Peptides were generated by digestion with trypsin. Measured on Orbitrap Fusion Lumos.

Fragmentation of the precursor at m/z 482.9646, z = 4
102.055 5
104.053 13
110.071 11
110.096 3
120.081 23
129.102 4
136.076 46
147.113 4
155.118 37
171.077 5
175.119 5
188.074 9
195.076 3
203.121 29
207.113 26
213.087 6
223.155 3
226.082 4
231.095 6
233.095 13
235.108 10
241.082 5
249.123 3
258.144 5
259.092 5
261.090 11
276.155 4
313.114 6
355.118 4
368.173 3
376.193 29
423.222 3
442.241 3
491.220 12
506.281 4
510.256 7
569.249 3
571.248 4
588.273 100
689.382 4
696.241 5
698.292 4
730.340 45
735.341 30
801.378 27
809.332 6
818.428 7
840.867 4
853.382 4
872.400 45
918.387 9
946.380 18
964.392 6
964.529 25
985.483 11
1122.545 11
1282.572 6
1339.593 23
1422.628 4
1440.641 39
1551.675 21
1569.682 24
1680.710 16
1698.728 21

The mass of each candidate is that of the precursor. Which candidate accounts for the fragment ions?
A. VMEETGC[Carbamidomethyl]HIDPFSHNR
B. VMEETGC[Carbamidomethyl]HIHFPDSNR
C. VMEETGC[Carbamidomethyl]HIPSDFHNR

B.

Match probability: 0.99
What each peak is:
588.273: y5
872.400: y7
1440.641: y12
735.341: y6
376.193: y3
203.121: a2
1569.682: y13
120.081: imm. F
1339.593: y11
1698.728: y14
1551.675: y13-H2O
1680.710: y14-H2O
233.095: int(ME-CO)
104.053: imm. M
491.220: y4
110.071: imm. H
261.090: int(ME)
1122.545: y9
985.483: y8
213.087: int(PD)
1282.572: y10
175.119: y1
102.055: imm. E
241.082: int(EE-H2O)
259.092: int(EE)
355.118: int(GC[Carbamidomethyl]H)
1422.628: y12-H2O
840.867: y14-H2O++
571.248: y5-NH3
368.173: y6++